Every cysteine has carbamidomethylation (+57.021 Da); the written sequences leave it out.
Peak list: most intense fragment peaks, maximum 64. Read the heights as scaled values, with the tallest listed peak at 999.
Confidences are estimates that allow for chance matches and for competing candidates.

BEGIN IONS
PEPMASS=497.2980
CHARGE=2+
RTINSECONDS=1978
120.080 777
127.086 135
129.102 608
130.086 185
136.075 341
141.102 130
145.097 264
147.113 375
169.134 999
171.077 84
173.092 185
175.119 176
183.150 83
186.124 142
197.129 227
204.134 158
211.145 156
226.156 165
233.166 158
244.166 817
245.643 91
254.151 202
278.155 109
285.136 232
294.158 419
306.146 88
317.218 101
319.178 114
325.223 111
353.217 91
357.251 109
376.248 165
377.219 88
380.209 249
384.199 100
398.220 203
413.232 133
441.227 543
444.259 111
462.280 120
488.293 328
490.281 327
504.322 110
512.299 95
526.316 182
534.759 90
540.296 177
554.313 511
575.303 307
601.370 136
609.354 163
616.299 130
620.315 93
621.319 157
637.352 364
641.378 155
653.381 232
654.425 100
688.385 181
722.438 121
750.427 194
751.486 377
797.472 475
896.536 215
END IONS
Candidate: PVGVHFLPK
Certainty: firm
Modified residues: none | Chemical formula: C49H76N12O10 | Error: +0.7 ppm | Intensity explained: 61% | Bonds covered: 8 of 8 | Order not fixed by the main ion series: none
Peak identities: a2 at 169.134, y2 at 244.166, imm(F) at 120.080, y1-H2O at 129.102, internal GVHF at 441.227, y7 at 797.472, internal GVH at 294.158, y1 at 147.113, b6 at 637.352, p-H2O^2+ at 488.293, b5 at 490.281, internal HF at 285.136, b2 at 197.129, y8 at 896.536, internal HFL at 398.220, b3 at 254.151, b7 at 750.427, y1-NH3 at 130.086, a3 at 226.156, a6 at 609.354, internal LP at 211.145, y5 at 641.378, a7 at 722.438, b6^2+ at 319.178, a4 at 325.223, y4 at 504.322, y3 at 357.251, b4 at 353.217, b5^2+ at 245.643, internal LP-CO at 183.150

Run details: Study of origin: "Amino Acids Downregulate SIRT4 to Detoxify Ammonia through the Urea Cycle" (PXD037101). The sample was prepared from Mus musculus. FASP digestion with trypsin, immunoaffinity enrichment of carbamyl-lysine peptides with a pan-anti-carbamyl lysine antibody, desalting; nanoLC C18 reversed-phase on an Orbitrap Fusion Lumos, data-dependent acquisition with HCD fragmentation. Sample conditions: material: liver; extract: carbamyl-lysine peptide immunoenrichment. Digestion was done with trypsin. Tandem mass spectra were obtained on Orbitrap Fusion Lumos by means of HCD fragmentation.